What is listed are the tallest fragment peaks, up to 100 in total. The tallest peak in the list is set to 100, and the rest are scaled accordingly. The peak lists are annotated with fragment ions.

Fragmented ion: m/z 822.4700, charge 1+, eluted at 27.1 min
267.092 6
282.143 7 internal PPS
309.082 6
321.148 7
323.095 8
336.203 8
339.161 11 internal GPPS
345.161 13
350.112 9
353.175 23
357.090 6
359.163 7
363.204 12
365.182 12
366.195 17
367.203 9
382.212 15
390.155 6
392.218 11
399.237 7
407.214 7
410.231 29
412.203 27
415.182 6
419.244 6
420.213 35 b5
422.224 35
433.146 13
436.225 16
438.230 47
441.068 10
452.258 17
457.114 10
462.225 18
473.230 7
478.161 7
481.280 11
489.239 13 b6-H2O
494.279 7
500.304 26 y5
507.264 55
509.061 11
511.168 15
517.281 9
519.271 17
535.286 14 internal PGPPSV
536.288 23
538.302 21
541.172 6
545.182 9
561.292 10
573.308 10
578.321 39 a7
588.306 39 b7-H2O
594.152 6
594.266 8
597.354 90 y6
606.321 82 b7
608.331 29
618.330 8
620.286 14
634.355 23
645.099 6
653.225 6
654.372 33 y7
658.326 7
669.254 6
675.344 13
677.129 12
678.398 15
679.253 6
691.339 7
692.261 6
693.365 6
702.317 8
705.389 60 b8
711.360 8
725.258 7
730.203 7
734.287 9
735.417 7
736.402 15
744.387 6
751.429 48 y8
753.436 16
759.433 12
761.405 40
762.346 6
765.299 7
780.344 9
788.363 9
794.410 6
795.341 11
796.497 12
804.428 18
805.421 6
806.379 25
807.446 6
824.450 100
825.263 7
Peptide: APGPPSVVV, probability 0.99
Modifications: none; Chemical formula: C38H63N9O11; Matched intensity: 30%; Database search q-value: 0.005; Species: Homo sapiens; Observed mass: 821.463 Da

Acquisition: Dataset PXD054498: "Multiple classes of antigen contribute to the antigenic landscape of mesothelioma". The sample was sourced from Homo sapiens. Sample conditions: material: pleural effusion cells; clinical group: epithelioid malignant pleural mesothelioma; extract: HLA class I peptides (W6/32 immunoprecipitation). No protease was used to prepare these peptides. The measurements were made on Bruker Daltonics timsTOF series.